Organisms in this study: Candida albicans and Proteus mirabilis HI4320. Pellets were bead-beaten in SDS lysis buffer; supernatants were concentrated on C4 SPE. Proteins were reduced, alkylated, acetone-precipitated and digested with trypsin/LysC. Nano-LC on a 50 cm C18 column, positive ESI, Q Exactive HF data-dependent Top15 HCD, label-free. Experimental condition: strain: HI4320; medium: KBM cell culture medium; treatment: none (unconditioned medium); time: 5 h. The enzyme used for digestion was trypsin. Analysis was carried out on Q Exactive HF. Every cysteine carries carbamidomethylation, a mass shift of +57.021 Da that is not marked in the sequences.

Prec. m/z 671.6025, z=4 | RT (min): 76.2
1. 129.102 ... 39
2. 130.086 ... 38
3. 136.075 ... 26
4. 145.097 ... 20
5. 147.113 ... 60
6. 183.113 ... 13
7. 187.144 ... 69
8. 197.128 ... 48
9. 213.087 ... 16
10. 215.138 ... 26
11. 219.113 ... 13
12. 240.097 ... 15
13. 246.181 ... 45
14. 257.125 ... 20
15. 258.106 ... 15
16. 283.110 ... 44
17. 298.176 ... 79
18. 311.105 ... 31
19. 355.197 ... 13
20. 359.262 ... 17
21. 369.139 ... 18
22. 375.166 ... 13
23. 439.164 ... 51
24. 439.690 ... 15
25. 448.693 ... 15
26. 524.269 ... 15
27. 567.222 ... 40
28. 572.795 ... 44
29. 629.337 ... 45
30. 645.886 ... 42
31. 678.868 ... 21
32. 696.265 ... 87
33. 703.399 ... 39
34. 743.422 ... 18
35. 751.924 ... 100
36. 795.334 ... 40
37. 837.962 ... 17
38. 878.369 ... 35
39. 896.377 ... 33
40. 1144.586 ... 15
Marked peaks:
751.924 y14^2+
696.265 b5
187.144 TI-CO internal
147.113 y1
439.164 b3
197.128 TI-H2O internal
246.181 y2
283.110 a2
645.886 y12^2+
567.222 b4
795.334 b6
129.102 y1-H2O
703.399 y13^2+
130.086 y1-NH3
878.369 b7-H2O
896.377 b7
311.105 b2
136.075 immonium Y
215.138 TI internal
257.125 QQ internal
837.962 y16^2+
359.262 y3
213.087 PN[Deamidated] internal
240.097 QE-H2O internal
258.106 QE internal
375.166 b3-CH4SO
Shortlist:
1. M[Oxidation]YQQEVTITAPN[Deamidated]GLHTRPAAQLVK | near certain
Mods: oxidation on M1 and deamidation on N12
Error: +0.4 ppm
Backbone bonds with an ion: 13 of 23
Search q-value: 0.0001
Measured neutral mass: 2682.381 Da
Order not shown by the fragments: M1-Y2, T9-A10, G13-Q21